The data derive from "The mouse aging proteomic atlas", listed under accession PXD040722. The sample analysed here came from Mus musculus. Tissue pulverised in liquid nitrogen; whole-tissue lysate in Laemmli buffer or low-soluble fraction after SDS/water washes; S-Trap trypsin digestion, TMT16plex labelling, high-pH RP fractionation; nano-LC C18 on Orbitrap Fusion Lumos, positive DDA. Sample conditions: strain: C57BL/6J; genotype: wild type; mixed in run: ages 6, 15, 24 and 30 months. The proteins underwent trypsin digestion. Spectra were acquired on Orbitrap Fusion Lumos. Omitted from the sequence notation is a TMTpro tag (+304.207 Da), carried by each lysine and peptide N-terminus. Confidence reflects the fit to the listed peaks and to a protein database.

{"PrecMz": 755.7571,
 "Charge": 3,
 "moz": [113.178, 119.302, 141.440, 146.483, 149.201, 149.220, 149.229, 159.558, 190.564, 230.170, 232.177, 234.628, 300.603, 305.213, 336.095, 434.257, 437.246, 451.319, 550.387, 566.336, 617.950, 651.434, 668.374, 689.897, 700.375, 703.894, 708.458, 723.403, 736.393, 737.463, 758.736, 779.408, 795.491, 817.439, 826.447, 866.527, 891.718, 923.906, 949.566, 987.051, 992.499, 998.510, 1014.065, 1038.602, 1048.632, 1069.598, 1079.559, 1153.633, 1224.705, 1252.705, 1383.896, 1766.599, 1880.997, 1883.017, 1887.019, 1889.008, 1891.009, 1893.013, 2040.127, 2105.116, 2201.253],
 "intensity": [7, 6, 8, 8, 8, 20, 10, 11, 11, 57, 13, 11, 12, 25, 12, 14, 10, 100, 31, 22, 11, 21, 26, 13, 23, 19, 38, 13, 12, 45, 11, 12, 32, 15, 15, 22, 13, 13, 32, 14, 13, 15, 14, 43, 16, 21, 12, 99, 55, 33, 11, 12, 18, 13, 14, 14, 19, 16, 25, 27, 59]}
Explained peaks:
m/z 451.319: y1 +K
m/z 550.387: y2 +V
m/z 651.434: y3 +T
m/z 708.458: y4 +G
m/z 795.491: y5 +S
m/z 866.527: y6 +A
m/z 1038.602: b4
m/z 1153.633: b5 +D
m/z 1252.705: b6 +V
m/z 700.375: b7^2 +M(+15.99)
m/z 779.408: b9^2 +AS
m/z 949.566: y7-64
m/z 1048.632: y8-64
m/z 1224.705: a6
m/z 305.213: intact tag
Possible sequences: {"KGEDDVM(+15.99)ASGTVK": 0.99}
Modifications: oxidation on M7 | Elemental formula: C78[13C]21H168N18[15N]6O32S | Precursor error: -0.4 ppm | Explained intensity: 43% | Protein match: Filamin-A-interacting protein 1 (Filip1, Q9CS72) | Taxon: Mus musculus | Observed mass: 2264.249 Da